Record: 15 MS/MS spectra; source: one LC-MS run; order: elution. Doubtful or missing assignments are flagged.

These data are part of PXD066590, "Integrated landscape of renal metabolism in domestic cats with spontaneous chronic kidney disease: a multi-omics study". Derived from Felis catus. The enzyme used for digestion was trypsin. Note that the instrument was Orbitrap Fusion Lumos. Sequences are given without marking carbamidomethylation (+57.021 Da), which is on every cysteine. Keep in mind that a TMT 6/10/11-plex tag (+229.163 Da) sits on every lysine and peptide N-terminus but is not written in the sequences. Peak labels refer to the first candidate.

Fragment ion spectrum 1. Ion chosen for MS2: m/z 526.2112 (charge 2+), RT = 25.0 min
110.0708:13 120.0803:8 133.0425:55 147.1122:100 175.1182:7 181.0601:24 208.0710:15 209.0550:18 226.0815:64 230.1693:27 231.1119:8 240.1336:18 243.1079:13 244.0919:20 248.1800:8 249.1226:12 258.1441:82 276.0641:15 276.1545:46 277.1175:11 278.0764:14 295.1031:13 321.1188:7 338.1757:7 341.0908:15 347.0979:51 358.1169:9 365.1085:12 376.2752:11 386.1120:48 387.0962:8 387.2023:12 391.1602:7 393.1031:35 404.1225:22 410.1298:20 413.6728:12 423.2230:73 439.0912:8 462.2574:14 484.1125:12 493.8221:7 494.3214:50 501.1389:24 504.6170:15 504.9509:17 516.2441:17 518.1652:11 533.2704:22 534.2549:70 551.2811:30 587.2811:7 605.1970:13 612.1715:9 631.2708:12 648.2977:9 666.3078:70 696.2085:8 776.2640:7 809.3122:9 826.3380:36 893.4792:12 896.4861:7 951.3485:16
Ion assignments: nothing assigned
Putative peptide: no peptide assigned

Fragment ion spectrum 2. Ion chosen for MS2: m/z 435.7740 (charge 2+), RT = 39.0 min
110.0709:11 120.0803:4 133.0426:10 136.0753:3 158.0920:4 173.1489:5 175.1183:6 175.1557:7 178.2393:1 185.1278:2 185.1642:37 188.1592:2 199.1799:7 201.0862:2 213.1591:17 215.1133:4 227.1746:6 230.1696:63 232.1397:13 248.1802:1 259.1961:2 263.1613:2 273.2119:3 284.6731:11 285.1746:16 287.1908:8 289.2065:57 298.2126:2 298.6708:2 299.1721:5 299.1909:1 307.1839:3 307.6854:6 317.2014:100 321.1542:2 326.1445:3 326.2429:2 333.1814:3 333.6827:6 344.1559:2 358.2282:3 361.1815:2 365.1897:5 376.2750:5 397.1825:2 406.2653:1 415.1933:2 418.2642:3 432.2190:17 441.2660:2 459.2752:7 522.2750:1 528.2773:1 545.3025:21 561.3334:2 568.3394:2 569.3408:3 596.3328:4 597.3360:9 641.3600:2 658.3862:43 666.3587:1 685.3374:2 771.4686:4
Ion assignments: nothing assigned
Putative peptide: not identified

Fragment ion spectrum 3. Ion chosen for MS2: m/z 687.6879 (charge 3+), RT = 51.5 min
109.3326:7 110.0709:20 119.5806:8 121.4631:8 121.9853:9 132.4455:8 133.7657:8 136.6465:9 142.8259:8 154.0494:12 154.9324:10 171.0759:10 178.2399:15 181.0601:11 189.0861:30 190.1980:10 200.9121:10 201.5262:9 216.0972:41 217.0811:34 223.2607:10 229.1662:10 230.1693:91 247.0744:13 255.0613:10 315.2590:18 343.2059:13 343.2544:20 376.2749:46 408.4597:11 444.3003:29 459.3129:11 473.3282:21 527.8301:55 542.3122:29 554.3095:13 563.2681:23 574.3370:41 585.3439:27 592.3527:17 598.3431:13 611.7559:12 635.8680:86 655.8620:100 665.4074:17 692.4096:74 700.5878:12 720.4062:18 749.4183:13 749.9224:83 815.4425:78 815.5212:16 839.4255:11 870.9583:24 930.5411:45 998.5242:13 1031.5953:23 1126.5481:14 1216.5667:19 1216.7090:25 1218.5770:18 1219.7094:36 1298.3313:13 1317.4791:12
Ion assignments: nothing assigned
Putative peptide: unidentified

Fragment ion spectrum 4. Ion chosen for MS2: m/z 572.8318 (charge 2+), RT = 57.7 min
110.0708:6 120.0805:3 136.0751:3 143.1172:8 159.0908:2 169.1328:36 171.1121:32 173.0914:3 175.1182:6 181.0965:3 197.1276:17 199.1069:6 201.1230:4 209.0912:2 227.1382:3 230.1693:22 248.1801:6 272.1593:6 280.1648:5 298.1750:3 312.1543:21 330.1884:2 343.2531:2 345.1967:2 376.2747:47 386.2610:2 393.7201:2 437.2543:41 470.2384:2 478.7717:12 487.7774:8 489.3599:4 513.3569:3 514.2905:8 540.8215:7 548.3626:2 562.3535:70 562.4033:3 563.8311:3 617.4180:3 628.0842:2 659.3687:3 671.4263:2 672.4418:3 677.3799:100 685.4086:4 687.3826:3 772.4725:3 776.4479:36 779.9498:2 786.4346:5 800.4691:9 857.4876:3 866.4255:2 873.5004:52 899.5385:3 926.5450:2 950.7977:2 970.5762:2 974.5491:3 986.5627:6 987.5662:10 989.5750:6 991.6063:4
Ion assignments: nothing assigned
Putative peptide: none found

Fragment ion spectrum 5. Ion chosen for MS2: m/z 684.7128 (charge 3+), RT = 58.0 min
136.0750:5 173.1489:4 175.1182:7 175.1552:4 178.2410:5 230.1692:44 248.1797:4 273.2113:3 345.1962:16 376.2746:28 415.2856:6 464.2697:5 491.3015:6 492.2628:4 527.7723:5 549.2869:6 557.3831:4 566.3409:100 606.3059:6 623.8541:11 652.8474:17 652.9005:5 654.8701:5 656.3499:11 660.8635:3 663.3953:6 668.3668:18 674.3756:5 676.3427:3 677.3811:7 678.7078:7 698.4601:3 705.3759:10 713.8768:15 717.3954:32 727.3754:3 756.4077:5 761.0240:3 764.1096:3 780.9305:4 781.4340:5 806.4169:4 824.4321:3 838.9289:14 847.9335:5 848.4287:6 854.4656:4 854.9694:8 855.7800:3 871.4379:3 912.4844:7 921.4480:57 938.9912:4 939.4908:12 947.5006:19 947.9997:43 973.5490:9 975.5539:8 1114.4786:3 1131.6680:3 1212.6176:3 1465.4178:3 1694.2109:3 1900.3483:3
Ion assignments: nothing assigned
Putative peptide: unidentified

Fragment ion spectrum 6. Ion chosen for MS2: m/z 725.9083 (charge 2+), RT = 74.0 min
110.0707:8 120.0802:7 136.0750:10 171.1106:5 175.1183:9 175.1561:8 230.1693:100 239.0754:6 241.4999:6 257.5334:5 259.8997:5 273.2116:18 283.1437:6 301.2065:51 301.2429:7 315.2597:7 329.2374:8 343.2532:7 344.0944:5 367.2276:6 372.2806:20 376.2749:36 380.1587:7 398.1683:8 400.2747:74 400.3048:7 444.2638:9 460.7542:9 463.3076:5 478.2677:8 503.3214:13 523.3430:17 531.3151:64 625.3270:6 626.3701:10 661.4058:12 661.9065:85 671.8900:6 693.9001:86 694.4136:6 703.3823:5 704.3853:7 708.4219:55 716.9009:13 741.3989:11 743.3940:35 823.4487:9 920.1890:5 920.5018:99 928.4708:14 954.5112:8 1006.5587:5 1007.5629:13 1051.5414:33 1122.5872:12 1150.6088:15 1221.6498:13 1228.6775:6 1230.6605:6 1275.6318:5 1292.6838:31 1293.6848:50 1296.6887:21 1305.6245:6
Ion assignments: nothing assigned
Putative peptide: no peptide assigned

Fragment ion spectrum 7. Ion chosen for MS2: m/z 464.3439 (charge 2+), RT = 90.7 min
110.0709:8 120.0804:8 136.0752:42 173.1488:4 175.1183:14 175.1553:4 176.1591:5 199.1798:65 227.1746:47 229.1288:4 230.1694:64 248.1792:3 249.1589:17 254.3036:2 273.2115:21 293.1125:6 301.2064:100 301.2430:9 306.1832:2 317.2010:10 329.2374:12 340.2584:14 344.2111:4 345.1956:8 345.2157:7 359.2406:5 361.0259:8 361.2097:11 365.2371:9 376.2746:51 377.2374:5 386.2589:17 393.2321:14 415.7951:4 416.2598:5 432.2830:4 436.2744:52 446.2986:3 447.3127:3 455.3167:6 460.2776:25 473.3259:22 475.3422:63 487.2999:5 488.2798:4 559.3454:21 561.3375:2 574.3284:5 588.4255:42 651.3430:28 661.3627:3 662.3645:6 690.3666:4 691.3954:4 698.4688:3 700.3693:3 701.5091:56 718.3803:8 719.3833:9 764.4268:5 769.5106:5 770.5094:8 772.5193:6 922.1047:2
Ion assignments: nothing assigned
Putative peptide: no confident match

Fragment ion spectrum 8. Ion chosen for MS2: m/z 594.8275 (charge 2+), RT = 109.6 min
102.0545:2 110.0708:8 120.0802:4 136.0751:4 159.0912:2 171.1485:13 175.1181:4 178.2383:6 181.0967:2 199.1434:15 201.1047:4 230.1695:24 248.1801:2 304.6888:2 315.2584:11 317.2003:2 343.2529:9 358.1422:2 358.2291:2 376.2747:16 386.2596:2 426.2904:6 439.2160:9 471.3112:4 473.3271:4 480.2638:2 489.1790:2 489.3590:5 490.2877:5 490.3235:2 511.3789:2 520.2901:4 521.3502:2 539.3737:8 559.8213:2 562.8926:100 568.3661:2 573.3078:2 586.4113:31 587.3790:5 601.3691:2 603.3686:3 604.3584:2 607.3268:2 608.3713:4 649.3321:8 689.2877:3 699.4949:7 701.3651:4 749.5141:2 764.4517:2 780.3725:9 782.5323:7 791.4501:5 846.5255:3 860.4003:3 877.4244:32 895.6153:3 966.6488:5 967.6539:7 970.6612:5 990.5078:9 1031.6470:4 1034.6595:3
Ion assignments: nothing assigned
Putative peptide: unidentified

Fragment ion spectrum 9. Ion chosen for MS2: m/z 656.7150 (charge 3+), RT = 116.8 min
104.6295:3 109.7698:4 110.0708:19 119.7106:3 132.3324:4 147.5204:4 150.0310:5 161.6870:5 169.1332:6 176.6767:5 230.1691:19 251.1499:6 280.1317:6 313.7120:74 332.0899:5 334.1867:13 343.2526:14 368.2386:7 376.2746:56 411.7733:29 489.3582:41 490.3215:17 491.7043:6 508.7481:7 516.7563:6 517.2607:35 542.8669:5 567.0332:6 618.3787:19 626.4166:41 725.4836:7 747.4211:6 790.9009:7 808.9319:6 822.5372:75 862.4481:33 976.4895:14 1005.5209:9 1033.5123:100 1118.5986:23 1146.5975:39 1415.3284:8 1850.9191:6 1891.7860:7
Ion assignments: nothing assigned
Putative peptide: unidentified

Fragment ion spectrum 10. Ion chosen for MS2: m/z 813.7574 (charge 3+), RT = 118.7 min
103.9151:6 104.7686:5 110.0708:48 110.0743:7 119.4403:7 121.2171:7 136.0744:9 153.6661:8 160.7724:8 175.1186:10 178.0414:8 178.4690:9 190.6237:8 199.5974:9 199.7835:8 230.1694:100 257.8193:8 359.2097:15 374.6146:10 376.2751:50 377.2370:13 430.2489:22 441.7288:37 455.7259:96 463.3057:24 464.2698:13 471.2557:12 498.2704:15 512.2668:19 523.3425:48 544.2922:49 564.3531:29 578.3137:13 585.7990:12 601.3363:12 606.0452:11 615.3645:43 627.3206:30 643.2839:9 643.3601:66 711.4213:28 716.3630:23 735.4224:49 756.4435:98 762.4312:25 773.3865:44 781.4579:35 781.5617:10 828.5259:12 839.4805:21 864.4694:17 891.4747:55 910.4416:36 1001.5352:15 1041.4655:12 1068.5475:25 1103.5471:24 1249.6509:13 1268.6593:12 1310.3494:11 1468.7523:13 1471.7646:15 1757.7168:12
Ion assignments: nothing assigned
Putative peptide: unidentified

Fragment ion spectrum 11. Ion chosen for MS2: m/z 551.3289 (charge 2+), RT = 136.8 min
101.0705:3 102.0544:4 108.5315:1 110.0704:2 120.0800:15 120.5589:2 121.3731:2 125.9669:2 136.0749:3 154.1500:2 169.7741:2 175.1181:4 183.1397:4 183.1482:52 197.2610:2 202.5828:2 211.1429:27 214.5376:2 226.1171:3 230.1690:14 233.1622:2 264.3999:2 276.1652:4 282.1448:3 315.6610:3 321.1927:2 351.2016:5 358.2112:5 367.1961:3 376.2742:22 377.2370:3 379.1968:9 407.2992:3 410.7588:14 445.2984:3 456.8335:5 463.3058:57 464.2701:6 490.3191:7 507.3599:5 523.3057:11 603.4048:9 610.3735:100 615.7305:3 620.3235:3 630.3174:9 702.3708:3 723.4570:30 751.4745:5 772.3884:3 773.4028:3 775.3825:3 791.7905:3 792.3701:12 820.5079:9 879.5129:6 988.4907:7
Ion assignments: nothing assigned
Putative peptide: no confident match

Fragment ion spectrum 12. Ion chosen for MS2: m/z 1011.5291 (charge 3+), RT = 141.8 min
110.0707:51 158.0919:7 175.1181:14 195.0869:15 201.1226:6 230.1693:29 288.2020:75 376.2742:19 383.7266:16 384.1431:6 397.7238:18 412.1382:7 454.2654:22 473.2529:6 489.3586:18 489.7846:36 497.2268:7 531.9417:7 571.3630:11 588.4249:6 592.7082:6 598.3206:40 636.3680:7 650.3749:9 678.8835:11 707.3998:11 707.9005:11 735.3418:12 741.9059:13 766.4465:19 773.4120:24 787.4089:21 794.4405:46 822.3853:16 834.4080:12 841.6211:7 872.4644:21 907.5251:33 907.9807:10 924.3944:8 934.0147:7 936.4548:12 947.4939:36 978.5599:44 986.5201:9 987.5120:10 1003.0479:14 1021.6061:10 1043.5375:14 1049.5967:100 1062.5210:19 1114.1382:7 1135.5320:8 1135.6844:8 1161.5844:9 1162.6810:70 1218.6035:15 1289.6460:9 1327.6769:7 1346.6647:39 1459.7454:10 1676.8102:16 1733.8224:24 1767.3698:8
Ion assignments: nothing assigned
Putative peptide: none found

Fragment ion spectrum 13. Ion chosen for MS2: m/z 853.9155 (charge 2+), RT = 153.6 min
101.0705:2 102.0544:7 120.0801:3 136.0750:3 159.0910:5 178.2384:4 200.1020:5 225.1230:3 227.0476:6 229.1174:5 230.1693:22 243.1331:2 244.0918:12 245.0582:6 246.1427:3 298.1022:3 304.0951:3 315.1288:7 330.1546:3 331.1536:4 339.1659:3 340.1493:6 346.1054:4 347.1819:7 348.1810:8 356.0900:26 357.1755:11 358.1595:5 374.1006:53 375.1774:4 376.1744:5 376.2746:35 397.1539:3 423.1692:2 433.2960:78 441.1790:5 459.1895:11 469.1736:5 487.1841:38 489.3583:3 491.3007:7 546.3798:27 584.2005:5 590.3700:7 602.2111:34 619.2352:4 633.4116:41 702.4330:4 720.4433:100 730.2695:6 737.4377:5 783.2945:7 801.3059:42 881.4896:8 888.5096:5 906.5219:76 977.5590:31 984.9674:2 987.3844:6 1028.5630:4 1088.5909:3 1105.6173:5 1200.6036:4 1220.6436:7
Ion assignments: nothing assigned
Putative peptide: unknown

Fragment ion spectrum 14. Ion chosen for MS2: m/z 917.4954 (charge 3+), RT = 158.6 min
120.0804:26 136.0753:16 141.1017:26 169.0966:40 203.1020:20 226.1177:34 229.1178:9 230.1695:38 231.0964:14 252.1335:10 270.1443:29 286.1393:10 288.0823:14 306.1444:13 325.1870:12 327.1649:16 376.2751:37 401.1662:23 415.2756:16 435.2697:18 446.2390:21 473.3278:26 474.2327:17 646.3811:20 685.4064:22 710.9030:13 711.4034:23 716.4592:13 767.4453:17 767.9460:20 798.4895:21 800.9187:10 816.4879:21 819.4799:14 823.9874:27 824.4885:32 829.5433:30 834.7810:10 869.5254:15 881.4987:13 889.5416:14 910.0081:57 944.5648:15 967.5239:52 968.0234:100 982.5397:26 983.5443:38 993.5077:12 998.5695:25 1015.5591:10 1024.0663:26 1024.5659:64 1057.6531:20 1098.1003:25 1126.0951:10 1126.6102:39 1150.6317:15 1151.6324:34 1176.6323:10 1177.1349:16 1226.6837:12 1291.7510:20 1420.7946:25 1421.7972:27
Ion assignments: nothing assigned
Putative peptide: not identified

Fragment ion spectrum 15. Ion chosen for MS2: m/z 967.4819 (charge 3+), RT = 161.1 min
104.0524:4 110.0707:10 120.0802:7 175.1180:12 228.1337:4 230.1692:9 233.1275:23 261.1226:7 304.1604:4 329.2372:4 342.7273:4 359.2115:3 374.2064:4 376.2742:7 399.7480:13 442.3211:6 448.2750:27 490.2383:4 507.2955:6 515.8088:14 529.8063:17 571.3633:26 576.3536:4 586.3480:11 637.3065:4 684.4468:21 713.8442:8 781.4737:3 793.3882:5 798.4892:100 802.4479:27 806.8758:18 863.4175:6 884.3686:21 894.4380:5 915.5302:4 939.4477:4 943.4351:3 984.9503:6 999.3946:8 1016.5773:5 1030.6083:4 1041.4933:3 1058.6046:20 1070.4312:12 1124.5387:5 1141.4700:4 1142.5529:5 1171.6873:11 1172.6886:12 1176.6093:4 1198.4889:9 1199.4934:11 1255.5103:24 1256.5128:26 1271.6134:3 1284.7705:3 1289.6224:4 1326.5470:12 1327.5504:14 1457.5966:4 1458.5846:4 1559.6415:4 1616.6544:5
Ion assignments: nothing assigned
Putative peptide: no reliable match
Part of the spectrum fits: VIEINPYLLGTMAGGAADCSFWER, charge 3, m/z 967.15; its peaks: 175.1180 -> y1, 304.1604 -> y2, 442.3211 -> b2, 490.2383 -> y3, 571.3633 -> b3, 637.3065 -> y4, 684.4468 -> b4, 798.4892 -> b5, 884.3686 -> y6, 999.3946 -> y7, 1058.6046 -> b7, 1070.4312 -> y8, 1141.4700 -> y9, 1171.6873 -> b8, 1198.4889 -> y10, 1255.5103 -> y11, 1284.7705 -> b9, 1326.5470 -> y12, 1457.5966 -> y13